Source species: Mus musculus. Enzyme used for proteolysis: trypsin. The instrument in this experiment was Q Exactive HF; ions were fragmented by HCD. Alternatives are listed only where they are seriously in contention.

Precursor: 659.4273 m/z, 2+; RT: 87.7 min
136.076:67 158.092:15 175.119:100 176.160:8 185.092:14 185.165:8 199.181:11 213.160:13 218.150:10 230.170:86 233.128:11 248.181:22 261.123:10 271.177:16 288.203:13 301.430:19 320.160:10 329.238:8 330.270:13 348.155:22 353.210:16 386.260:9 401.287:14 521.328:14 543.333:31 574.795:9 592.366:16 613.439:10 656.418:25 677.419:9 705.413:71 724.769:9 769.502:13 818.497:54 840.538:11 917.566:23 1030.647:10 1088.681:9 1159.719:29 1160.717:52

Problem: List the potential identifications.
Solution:
  [Acetyl]-AAYK[TMT6plex]LVLIR	0.99

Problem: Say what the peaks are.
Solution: Y immonium = 136.076, y1-NH3 = 158.092, y1 = 175.119, b2 = 185.092, LV-CO internal = 185.165, LV internal = 213.160, whole tag = 230.170, y2-NH3 = 271.177, y2 = 288.203, a3 = 320.160, b3 = 348.155, b4^2+ = 353.210, y3 = 401.287, YK[TMT6plex] internal = 521.328, AYK[TMT6plex] internal = 592.366, y5 = 613.439, a4 = 677.419, b4 = 705.413, b5 = 818.497, b6 = 917.566, b7 = 1030.647